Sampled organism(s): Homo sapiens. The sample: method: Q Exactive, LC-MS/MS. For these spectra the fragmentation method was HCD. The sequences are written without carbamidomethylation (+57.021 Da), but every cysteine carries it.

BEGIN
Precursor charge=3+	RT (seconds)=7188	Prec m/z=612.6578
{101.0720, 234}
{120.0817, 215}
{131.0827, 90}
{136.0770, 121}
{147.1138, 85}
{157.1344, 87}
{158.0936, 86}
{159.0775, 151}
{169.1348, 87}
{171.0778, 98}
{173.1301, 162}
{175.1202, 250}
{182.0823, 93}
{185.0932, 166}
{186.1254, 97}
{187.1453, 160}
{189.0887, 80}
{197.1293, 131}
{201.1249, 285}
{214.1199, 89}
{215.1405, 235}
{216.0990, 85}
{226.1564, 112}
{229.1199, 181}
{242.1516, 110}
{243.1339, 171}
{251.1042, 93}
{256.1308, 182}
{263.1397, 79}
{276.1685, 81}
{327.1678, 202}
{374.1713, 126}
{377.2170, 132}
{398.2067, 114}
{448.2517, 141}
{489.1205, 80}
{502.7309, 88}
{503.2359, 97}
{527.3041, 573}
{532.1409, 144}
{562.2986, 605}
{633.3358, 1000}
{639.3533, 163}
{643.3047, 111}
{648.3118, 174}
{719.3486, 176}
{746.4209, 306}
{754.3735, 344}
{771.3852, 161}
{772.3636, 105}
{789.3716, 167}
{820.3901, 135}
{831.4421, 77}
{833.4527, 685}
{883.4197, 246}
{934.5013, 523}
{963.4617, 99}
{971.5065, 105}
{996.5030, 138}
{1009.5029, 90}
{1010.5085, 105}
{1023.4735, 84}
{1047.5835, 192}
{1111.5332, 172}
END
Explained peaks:
m/z 633.3358: y6
m/z 833.4527: y8
m/z 562.2986: y5
m/z 934.5013: y9
m/z 746.4209: y7
m/z 175.1202: y1
m/z 101.0720: Imm-Q
m/z 1047.5835: y10
m/z 789.3716: b8
m/z 159.0775: b2
m/z 448.2517: y4
m/z 377.2170: y3
m/z 374.1713: b4
m/z 643.3047: b7-H2O
m/z 131.0827: a2
m/z 158.0936: y1-NH3
m/z 276.1685: y2
Assignment: ASNTSSLQITSIANATTR (very strong)
Molecular formula: C74H130N24O30
Calculated monoisotopic mass: 1834.9385 Da
Error: +7.1 ppm
Intensity explained: 41%
Protein's organism: Homo sapiens